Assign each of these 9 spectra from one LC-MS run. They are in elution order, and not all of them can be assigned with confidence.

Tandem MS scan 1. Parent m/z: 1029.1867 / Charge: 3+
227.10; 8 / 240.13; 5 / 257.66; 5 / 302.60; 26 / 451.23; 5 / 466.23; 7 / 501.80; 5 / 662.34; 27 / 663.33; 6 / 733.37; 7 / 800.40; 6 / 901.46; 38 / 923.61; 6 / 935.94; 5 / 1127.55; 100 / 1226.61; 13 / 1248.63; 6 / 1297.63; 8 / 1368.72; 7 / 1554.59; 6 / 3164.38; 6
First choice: HASVPGADLGQGGSQHGQRITQAPGEDRTR as its M+2 isotope
Estimated confidence: 45%
Lower-ranked matches: VVINHAPTTRLNVYVC[Carbamidomethyl]GEGSSGELGLGSAK [5%]
Peak assignments (first sequence): 1127.55 (b23²⁺), 901.46 (y8), 1226.61 (y11-NH3), 733.37 (y6), 451.23 (y8²⁺)

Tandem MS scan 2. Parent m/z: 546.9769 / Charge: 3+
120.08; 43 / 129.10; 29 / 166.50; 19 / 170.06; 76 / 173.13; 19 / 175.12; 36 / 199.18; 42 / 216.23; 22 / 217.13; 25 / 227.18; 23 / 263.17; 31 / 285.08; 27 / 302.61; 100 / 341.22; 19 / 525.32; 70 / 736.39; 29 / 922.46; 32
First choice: LLLNLIGM[Oxidation]NDPPRR as its M+1 isotope
Estimated confidence: 35%
Peak assignments: 525.32 (y4), 199.18 (a2), 175.12 (y1), 263.17 (y4²⁺), 736.39 (y6-H2O), 227.18 (b2)

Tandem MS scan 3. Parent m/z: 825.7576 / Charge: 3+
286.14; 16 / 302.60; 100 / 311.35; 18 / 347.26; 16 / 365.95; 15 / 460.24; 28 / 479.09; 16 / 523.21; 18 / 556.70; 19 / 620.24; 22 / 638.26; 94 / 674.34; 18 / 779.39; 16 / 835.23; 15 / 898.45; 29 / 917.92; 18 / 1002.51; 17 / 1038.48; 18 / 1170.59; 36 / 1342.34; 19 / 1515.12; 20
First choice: SPFSLFGNASPAKPASSPLSAPSEK as its M+1 isotope
Estimated confidence: 60%
Peak assignments: 1170.59 (y12), 898.45 (y19²⁺), 460.24 (y4), 1002.51 (y10)

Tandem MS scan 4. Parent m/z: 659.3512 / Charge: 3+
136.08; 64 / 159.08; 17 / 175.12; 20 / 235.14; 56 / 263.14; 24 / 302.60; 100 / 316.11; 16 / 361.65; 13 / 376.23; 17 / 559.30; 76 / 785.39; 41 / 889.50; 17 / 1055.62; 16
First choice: YVILKDLTENPEPTWR as its M+2 isotope
Estimated confidence: 90%
Peak assignments: 559.30 (y4), 136.08 (immonium Y), 235.14 (a2), 785.39 (y6), 263.14 (b2), 175.12 (y1)

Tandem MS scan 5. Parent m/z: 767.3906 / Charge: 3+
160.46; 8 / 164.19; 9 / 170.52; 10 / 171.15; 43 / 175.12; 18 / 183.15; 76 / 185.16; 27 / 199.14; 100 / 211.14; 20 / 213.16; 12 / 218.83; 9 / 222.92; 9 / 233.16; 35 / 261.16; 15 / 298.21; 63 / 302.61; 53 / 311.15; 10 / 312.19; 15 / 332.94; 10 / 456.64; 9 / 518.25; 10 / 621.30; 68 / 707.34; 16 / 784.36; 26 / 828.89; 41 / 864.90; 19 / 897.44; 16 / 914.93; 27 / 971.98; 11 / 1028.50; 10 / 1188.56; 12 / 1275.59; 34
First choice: FLPITAPFHSQYLYPAYDR as its M+1 isotope
Estimated confidence: 99%
Peak assignments: 621.30 (y5), 828.89 (y13²⁺), 233.16 (a2), 1275.59 (y10), 914.93 (y15²⁺), 784.36 (y6), 175.12 (y1), 897.44 (y7), 312.19 (int(PIT)), 261.16 (b2), 1188.56 (y9), 311.15 (y5²⁺)

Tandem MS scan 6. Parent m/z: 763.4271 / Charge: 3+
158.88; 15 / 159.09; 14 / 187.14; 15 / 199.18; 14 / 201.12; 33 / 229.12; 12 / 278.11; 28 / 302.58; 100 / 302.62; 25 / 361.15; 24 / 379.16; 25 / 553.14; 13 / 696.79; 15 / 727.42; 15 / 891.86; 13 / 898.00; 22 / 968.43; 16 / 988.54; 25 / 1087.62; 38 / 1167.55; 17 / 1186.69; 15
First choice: YNTIGGINGPLVVLDNVKFPR as its M+2 isotope
Estimated confidence: 90%
Peak assignments: 1087.62 (y9), 278.11 (b2), 379.16 (b3), 361.15 (b3-H2O), 1186.69 (y10), 727.42 (y13²⁺)

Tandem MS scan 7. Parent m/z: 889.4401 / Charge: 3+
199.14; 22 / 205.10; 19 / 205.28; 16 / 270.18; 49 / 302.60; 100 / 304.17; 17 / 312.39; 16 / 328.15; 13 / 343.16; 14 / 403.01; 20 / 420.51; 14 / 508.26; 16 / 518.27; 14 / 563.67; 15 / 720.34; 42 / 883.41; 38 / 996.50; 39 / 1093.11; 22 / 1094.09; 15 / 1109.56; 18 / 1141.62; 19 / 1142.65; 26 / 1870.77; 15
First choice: GFVFYSVGKDQPETILYPDFWR as its M+2 isotope
Estimated confidence: 50%
Lower-ranked matches: GFVFYSVGKDQ[Deamidated]PETILYPDFWR as its M+1 isotope [40%]
Peak assignments (first sequence): 720.34 (y5), 996.50 (y7), 883.41 (y6), 205.10 (b2), 1109.56 (y8), 304.17 (b3), 508.26 (y3), 328.15 (int(PET))

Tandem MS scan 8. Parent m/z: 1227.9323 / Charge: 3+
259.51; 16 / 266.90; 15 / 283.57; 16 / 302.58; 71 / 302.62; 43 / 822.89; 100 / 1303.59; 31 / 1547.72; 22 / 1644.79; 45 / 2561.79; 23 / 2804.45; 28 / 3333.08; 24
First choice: ADKDLFELDALESESLIFPPFPASDENTSGGQLK as its M+1 isotope
Estimated confidence: 60%
Peak assignments: 822.89 (y16²⁺), 1644.79 (y16), 1303.59 (y13), 1547.72 (y15)

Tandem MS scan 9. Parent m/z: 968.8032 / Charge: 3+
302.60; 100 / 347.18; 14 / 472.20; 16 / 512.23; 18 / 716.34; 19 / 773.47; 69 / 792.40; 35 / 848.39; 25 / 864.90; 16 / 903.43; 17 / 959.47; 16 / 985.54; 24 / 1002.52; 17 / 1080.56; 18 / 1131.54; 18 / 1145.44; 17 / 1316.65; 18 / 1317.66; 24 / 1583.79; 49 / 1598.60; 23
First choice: DVEQAAFSPGSMVPGIEDSPDPLLQFR as its M+2 isotope
Estimated confidence: 60%
Peak assignments: 773.47 (y6), 1583.79 (y14), 792.40 (y14²⁺), 848.39 (b8), 985.54 (y8), 1317.66 (y11+i), 512.23 (int(PGIED)), 1316.65 (y11), 472.20 (b4)

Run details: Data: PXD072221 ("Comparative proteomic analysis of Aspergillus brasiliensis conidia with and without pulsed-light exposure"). Species: Aspergillus brasiliensis CBS 101740. Recorded for this sample: strain: CBS 101740; material: conidia; treatment: untreated control; dose: 0 J/cm2. The enzyme used for digestion was trypsin. Measurements were performed with Q Exactive HF as the instrument.